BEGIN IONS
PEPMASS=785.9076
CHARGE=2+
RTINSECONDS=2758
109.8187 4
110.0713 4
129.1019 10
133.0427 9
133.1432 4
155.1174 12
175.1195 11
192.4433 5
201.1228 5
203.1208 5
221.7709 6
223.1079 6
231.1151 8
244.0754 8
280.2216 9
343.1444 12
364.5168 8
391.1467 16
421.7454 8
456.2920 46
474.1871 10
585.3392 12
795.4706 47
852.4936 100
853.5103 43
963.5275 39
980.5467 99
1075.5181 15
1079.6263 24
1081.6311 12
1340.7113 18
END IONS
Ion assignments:
175.1195: y1+
456.2920: y4+
585.3392: y5+
795.4706: y7+
852.4936: y8+
980.5467: y9+
1079.6263: y10+
1340.7113: y12+
231.1151: b2+
391.1467: b3+
963.5275: y9-NH3+
474.1871: b4-H2O+
203.1208: a2+
201.1228: TV internal
133.0427: imm C(cam)
Shortlist:
1. VMC[+57.0215]TVQGPIEPALR (99%)
Modified residues: carbamidomethylation on C3
Precursor error: -0.0 ppm
Explained intensity: 73%
Backbone bonds with an ion: 9 of 13
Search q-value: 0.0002
Protein: Ribosomal RNA-processing protein 41 (CAALFM_C402090CA, Q5AMR4)
Observed mass: 1569.801 Da
Order taken from the database: V1-M2, P8-I9, P11-L13

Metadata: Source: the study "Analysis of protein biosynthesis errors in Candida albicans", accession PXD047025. The sample is from Candida albicans. Sample conditions: strain: T0; genotype: wild type; material: cells; medium: YPD; time: exponential phase (OD 1.0-1.5). Digestion of the proteins employed trypsin. Measurements were performed with Q Exactive as the instrument.